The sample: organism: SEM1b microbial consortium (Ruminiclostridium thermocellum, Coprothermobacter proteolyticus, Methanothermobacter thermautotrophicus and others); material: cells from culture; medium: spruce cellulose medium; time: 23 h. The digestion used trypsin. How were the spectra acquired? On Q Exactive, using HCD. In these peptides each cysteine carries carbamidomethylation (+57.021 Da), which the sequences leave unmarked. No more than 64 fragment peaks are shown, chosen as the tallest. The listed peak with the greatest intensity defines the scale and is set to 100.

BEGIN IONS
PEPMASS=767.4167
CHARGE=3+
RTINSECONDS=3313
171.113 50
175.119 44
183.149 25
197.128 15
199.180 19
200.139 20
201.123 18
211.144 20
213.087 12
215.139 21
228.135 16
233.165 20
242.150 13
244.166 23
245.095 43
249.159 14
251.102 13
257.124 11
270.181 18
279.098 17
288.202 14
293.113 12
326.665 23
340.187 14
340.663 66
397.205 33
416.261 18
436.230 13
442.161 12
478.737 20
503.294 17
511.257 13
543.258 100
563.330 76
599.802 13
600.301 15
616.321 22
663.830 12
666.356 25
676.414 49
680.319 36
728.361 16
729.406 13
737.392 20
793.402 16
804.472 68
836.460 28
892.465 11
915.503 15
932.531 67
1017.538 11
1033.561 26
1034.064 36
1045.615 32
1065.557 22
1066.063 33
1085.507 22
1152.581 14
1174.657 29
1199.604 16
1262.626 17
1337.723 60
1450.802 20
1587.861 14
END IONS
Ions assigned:
- 175.119: y1
- 288.202: y2
- 416.261: y3
- 563.330: y4
- 676.414: y5
- 804.472: y6
- 932.531: y7
- 1045.615: y8
- 1174.657: y9
- 1337.723: y10
- 1450.802: y11
- 1587.861: y12
- 1065.557: y17^2
- 171.113: b2
- 915.503: y7-NH3
- 1033.561: y17-CH4SO^2
- 436.230: int. INAH
- 543.258: int. HIYE
- 680.319: int. PM[+15.9949]INAH
- 1034.064: y17-CH4SO^2 M+1
- 1066.063: y17^2 M+1
Call: AVPM[+15.9949]INAHIYEIQQIFQLR (near certain, 99%)
Modified residues: oxidation on M4 | Calculated monoisotopic mass: 2299.2147 Da | Share of listed intensity explained: 50% | Cleavages seen: 13 of 18 | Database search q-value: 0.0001 | Observed mass: 2299.228 Da